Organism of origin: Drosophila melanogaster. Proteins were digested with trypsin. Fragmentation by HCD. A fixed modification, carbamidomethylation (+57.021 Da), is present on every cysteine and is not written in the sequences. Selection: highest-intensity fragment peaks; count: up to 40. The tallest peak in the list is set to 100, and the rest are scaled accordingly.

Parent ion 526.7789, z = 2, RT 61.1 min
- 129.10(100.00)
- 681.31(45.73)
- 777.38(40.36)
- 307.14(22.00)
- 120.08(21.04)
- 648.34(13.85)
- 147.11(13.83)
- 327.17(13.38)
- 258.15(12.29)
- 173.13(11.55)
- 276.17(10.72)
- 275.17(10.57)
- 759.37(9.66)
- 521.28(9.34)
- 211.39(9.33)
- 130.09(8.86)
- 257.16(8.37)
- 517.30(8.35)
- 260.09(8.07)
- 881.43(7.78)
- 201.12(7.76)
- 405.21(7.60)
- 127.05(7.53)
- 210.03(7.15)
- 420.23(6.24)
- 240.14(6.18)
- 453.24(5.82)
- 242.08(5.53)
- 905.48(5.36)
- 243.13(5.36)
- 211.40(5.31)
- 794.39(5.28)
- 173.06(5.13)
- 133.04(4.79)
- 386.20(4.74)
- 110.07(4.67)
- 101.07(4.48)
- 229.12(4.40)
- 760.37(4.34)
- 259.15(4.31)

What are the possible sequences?
FKEMLEQK 0.99

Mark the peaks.
| m/z | ion |
|---|---|
| 101.07 | imm. Q |
| 120.08 | imm. F |
| 129.10 | y_1-H2O+ |
| 130.09 | y_1-NH3+ |
| 147.11 | y_1+ |
| 257.16 | y_2-H2O+ |
| 258.15 | y_2-NH3+ |
| 259.15 | b_2-NH3+ |
| 275.17 | y_2+ |
| 276.17 | b_2+ |
| 386.20 | y_3-H2O+ |
| 405.21 | b_3+ |
| 453.24 | y_7++ |
| 517.30 | y_4+ |
| 648.34 | y_5+ |
| 759.37 | y_6-H2O+ |
| 760.37 | b_6-H2O+ |
| 777.38 | y_6+ |
| 905.48 | y_7+ |

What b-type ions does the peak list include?
b2 and b3.